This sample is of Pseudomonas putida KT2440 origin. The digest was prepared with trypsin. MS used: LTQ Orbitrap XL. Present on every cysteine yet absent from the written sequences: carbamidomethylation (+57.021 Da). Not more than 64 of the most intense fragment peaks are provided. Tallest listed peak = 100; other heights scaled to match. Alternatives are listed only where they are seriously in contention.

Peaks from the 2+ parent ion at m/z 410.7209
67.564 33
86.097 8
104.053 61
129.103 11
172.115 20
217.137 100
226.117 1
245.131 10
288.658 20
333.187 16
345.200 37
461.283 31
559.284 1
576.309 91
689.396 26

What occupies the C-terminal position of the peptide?
R (arginine).

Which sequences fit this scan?
#1 MLDKASR (0.99)

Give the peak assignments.
86.097 immonium L/I, 104.053 immonium M, 217.137 a2, 245.131 b2, 288.658 y5++, 333.187 y3, 345.200 y6++, 461.283 y4, 576.309 y5, 689.396 y6

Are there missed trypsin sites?
Uncut after K4; total 1.